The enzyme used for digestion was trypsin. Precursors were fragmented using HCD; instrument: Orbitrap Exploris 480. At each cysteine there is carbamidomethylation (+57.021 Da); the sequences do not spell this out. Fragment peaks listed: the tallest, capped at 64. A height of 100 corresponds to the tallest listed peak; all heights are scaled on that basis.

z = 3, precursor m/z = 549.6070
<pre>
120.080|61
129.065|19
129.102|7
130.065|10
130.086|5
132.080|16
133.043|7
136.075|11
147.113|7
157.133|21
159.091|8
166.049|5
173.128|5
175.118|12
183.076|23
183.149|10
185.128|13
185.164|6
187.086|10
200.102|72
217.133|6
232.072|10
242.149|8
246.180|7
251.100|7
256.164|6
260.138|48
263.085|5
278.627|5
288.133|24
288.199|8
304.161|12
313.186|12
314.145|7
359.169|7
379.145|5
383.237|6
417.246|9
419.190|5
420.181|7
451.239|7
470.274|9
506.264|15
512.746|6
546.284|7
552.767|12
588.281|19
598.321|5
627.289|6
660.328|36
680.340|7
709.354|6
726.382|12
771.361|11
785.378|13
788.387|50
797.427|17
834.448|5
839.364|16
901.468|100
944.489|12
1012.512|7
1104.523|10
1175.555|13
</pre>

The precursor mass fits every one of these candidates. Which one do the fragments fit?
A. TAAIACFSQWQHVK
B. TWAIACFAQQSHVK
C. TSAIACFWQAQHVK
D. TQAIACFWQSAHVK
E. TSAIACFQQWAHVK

TWAIACFAQQSHVK, candidate B. Series b and y, matched ions: 4 for A, 15 for B, 3 for C, 4 for D and 3 for E.

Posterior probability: 99%
Peak identities: 120.080 = imm. F | 129.102 = y1-H2O | 130.086 = y1-NH3 | 133.043 = imm. C(cam) | 147.113 = y1 | 159.091 = imm. W | 246.180 = y2 | 256.164 = int AIA | 260.138 = a2 | 288.133 = b2 | 359.169 = b3 | 383.237 = y3 | 470.274 = y4 | 552.767 = y9 2+ | 588.281 = y10 2+ | 598.321 = y5 | 680.340 = y12 2+ | 709.354 = y6-NH3 | 726.382 = y6 | 797.427 = y7 | 944.489 = y8 | 1104.523 = y9 | 1175.555 = y10